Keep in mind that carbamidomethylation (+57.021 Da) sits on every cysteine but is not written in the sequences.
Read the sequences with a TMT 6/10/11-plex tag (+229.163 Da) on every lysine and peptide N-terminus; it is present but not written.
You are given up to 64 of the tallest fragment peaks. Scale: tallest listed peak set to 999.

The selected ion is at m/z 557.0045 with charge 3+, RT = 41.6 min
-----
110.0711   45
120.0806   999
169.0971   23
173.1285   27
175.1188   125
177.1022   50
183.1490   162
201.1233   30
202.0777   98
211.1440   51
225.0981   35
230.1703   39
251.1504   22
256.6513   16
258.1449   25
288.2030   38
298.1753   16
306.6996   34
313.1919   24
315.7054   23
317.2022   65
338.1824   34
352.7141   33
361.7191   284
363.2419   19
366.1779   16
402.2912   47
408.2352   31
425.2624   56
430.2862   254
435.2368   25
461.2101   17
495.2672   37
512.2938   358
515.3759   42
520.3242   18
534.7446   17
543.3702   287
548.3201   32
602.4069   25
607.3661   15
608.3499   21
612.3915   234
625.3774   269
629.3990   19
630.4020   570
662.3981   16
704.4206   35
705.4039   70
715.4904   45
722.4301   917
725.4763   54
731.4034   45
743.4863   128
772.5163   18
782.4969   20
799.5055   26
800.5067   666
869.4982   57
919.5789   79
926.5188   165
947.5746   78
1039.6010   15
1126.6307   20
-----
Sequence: SLISLGFPLSHLR - 50%; else SLISLGFPISHLR - 50%
These differ only by I and L, which have the same mass.
Observed mass: 1667.992 Da
Explained peaks (best match): Imm-H at 110.0711, Imm-F at 120.0806, int. IS-CO at 173.1285, y1 at 175.1188, int. PL-CO at 183.1490, int. IS at 201.1233, int. PL at 211.1440, int. SH at 225.0981, tag ion at 230.1703, int. HL at 251.1504, y4++ at 256.6513, int. SLG at 258.1449, y2 at 288.2030, int. PLS at 298.1753, y5++ at 313.1919, b1 at 317.2022, int. LSH at 338.1824, y6-H2O++ at 352.7141, y6++ at 361.7191, a2 at 402.2912, y3-NH3 at 408.2352, y3 at 425.2624, b2 at 430.2862, int. PLSH at 435.2368, y4-NH3 at 495.2672, y4 at 512.2938, a3 at 515.3759, b3 at 543.3702, int. PLSHL at 548.3201, a4 at 602.4069, y5-H2O at 607.3661, y5-NH3 at 608.3499, b4-H2O at 612.3915, y5 at 625.3774, b4 at 630.4020, y6-H2O at 704.4206, y6-NH3 at 705.4039, a5 at 715.4904, y6 at 722.4301, b5-H2O at 725.4763, b5 at 743.4863, a6 at 772.5163, b6-H2O at 782.4969, b6 at 800.5067, y7 at 869.4982, a7 at 919.5789, y8 at 926.5188, b7 at 947.5746, y9 at 1039.6010, y10 at 1126.6307

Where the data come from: Sample: Chryseobacterium sp. P567. Recorded for this sample: strain: WX1; material: cells; time: 24 h; medium: doxycycline degradation medium. The digestion used trypsin. For these measurements the instrument was Orbitrap Exploris 480 and fragmentation was done by HCD.